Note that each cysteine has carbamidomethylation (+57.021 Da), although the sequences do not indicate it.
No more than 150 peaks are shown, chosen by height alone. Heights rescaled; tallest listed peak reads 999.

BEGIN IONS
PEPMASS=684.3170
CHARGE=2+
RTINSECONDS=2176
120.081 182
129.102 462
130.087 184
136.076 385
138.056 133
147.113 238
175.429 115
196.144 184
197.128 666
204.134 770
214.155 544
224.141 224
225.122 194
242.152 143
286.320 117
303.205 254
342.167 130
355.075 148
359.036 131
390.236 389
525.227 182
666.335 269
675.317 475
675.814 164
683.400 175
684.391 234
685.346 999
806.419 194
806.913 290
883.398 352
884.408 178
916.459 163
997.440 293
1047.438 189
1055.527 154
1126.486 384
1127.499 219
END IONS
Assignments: 147.113 is y1 +K; 204.134 is y2 +G; 303.205 is y3 +V; 390.236 is y4 +S; 666.335 is y6 +FE; 883.398 is y8 +GC; 997.440 is y9 +N; 1126.486 is y10 +E; 242.152 is b2 +QL; 129.102 is y1-H2O; 130.087 is y1-NH3; 224.141 is b2-H2O; 225.122 is b2-NH3; 525.227 is b5-NH3; 1047.438 is b9-H2O; 214.155 is a2; 675.317 is precursor-H2O^2; 120.081 is imm(F); 675.814 is precursor-H2O^2 iso1; 884.408 is y8 iso1; 1127.499 is y10 iso1
Sequence: QLENGCFESVGK
Posterior probability: 99%
Lower-ranked matches: none close
PTMs: only the fixed ones; Molecular formula: C57H90N16O21S; Measured neutral mass: 1366.619 Da; Residues the ladder does not order: Q1-L2, G5-C6, F7-E8

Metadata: The protease here was trypsin. Instrument: Q Exactive HF.